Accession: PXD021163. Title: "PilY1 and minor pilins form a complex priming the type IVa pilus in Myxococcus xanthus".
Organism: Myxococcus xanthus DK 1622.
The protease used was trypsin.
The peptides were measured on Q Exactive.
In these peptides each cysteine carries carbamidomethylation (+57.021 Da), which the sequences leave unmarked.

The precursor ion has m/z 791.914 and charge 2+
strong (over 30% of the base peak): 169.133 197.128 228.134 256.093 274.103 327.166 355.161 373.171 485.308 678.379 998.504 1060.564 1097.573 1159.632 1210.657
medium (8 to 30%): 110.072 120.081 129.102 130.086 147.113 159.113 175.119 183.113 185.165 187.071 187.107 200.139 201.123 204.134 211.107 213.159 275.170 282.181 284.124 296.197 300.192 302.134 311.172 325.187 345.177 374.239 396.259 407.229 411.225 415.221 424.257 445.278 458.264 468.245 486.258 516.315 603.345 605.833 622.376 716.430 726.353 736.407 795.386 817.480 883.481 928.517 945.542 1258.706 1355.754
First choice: ADSVLVDFNHPLAGK
Conf.: 0.99
Alternatives: none
Modified residues: none
Calculated monoisotopic mass: 1581.8151 Da
Explained intensity: 50%
Bond coverage: 11 of 14
Neutral mass: 1581.813 Da
Residues whose order the peaks leave open: A1-D2, N9-H10, P11-L12
Fragment annotation:
- y1, 147.113
- y2, 204.134
- y3, 275.170
- y5, 485.308
- y7, 736.407
- y8, 883.481
- y9, 998.504
- y10, 1097.573
- y11, 1210.657
- y11++, 605.833
- b2, 187.071
- b3, 274.103
- b4, 373.171
- b5, 486.258
- y1-H2O, 129.102
- y1-NH3, 130.086
- y2-NH3, 187.107
- b3-H2O, 256.093
- b4-H2O, 355.161
- b5-H2O, 468.245
- a4, 345.177
- a5, 458.264
- int. VL-CO, 185.165
- int. VL, 213.159
- int. PLA, 282.181
- int. DSV-H2O, 284.124
- int. SVL, 300.192
- int. DSV, 302.134
- int. DSVL, 415.221
- immonium H, 110.072
- immonium F, 120.081
Probable co-eluting peptide: LNPVVDQTLSAANLK (2+, m/z 791.95): b2 228.134, b3 325.187, y3 374.239, b4 424.257, y4 445.278, y5 516.315, y6 603.345, y7 716.430, y8 817.480, y9 945.542, y10 1060.564, y11 1159.632, y12 1258.706, y13 1355.754